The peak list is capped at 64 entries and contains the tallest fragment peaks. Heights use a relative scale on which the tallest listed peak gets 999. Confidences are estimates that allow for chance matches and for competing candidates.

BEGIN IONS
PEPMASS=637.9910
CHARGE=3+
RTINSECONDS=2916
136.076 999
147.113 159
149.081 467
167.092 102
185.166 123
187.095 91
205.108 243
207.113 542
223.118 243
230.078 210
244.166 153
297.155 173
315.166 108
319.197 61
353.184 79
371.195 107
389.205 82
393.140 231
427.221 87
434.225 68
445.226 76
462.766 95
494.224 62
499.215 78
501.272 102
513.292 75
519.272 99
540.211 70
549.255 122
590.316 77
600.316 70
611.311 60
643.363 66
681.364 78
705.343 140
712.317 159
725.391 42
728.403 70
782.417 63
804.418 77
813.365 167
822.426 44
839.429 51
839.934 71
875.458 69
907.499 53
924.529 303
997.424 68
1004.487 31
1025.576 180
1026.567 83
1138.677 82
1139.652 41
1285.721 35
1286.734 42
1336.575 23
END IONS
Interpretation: AYDNYFITPVKNNQPK - 99%
Modifications: none
Molecular formula: C88H130N22O26
Bonds covered: 9 of 15
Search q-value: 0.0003
Protein match: Rhoptry neck protein 3 (PF3D7_1252100, Q8I4R5)
Location: 2113-2128
Protein's organism: Plasmodium falciparum
Neutral mass: 1910.951 Da
Residues the ladder does not order: A1-Y2, D3-Y5, P9-V10, N12-Q14
Assigned peaks: 136.076: imm(Y), 147.113: y1, 207.113: a2, 230.078: int DN, 244.166: y2, 393.140: int YDN, 462.766: y8^2+, 513.292: y9^2+, 540.211: int DNYF, 600.316: y5, 643.363: y11^2+, 705.343: b12-NH3^2+, 728.403: y6, 839.429: y14^2+, 839.934: y14^2+ 13C, 907.499: y8-NH3, 924.529: y8, 1025.576: y9, 1138.677: y10, 1285.721: y11, 1286.734: y11 13C

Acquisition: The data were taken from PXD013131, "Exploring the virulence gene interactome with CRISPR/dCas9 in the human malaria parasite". The sample is from Plasmodium falciparum 3D7. The sample: strain: 3D7. Digestion enzyme: trypsin. Measured on Q Exactive HF-X (HCD).